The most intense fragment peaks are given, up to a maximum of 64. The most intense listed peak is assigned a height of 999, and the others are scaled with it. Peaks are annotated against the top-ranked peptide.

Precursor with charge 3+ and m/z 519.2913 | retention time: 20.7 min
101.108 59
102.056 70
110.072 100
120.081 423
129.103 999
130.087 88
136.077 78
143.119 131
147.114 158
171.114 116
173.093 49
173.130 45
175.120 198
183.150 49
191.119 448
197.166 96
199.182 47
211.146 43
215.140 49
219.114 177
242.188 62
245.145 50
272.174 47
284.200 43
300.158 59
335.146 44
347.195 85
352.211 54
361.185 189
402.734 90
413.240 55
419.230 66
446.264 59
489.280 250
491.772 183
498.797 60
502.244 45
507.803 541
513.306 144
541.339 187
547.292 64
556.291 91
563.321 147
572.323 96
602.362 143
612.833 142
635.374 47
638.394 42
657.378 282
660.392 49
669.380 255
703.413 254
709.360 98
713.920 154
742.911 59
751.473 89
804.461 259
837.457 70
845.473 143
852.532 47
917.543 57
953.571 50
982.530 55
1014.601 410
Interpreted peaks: 101.108: K immonium, 102.056: E immonium, 110.072: H immonium, 120.081: F immonium, 129.103: y1-H2O, 130.087: y1-NH3, 147.114: y1, 191.119: a2, 219.114: b2, 284.200: int. IVA, 300.158: int. VAE, 347.195: y3, 413.240: int. IVAE, 446.264: y4, 491.772: y9^2, 541.339: y5-H2O, 547.292: b10-NH3^2, 556.291: y10^2, 612.833: y11^2, 660.392: y6, 669.380: y12^2, 742.911: y13^2, 845.473: y8, 982.530: y9
Proposed peptide: AFLIEHGQTIVAEK (confidence 99%)
Formula: C71H114N18O21 | Theoretical neutral mass: 1554.8406 Da | Precursor mass error: +7.4 ppm | Matched intensity: 46% | Bond coverage: 10 of 13 | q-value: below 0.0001 | Protein: Negative regulator of genetic competence (DEACI_0239, A0A8S0Y094) | Location: 169-182 | Organism: Acididesulfobacillus acetoxydans | Observed mass: 1554.852 Da | Order taken from the database: G7-Q8, T9-I10, A12-E13
Probable co-eluting peptide: KLGLEPLTTLKADR, charge 3, m/z 518.98; its peaks: 175.120: y1, 242.188: b2, 361.185: y3, 489.280: y4, 602.362: y5, 638.394: b6, 703.413: y6, 751.473: b7, 804.461: y7, 917.543: y8, 953.571: b9, 1014.601: y9

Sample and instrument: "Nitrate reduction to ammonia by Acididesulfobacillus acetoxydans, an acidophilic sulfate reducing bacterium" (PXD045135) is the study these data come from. The specimen is from Acididesulfobacillus acetoxydans. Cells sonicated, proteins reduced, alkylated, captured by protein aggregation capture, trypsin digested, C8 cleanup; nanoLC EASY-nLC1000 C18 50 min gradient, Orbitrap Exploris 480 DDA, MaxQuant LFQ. Sample details: strain: DSM 29876; material: cells; medium: anoxic basal medium with glycerol and yeast extract; time: mid-exponential phase; treatment: nitrate as electron acceptor (20 mM nitrate). Proteins were proteolysed with trypsin. Fragmentation: HCD; instrument: Orbitrap Exploris 480.